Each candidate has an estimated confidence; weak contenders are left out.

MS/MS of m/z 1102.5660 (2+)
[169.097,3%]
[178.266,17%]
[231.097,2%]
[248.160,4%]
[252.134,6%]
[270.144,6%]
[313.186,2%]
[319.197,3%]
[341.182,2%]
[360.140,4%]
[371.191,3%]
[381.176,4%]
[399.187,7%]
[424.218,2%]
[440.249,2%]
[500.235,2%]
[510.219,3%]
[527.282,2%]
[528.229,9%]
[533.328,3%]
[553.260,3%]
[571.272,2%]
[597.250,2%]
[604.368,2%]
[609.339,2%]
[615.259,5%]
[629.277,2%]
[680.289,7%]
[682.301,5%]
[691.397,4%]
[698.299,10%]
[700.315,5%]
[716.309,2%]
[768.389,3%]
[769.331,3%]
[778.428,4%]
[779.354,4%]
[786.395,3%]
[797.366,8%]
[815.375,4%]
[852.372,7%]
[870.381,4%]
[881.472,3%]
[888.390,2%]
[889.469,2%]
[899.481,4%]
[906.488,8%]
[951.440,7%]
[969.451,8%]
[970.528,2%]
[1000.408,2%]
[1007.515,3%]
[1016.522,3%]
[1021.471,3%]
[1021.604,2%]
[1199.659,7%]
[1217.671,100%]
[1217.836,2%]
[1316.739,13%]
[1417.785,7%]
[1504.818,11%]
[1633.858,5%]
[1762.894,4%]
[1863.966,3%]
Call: ATPATEESTVPTIQSSATLATK
Posterior probability: 99%
Modifications: none
Formula: C93H158N24O37
Mass error: -2.1 ppm
Explained intensity: 72%
Bonds covered: 16 of 21
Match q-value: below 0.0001
Neutral mass: 2203.117 Da
Fragment ions: 1217.671 y12, 1316.739 y13, 1504.818 y15, 528.229 internal PATEE, 969.451 b10-H2O, 906.488 y9, 1199.659 y12-H2O, 1417.785 y14, 399.187 internal PATE, 252.134 b3-H2O, 270.144 b3, 1633.858 y16, 700.315 b7, 615.259 internal PATEES, 682.301 b7-H2O, 778.428 y8, 870.381 b9-H2O, 691.397 y7, 248.160 y2, 360.140 internal TEE, 1762.894 y17, 533.328 y5, 553.260 b6-H2O, 1863.966 y18, 1016.522 y20^2+, 319.197 y3, 169.097 internal PA, 769.331 b8-H2O, 1007.515 y20-H2O^2+, 371.191 internal TPAT, 889.469 y9-NH3, 604.368 y6, 888.390 b9, 424.218 b5-H2O, 341.182 b4, 571.272 b6, 440.249 internal PTIQ, 609.339 y12^2+, 527.282 internal PTIQS, 313.186 a4, 231.097 internal TE

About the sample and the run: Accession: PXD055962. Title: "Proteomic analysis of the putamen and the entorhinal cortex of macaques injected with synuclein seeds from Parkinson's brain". Recorded for this sample: organism: Papio (baboon). Peptides were generated by digestion with trypsin. Instrument: Orbitrap Fusion Lumos, HCD.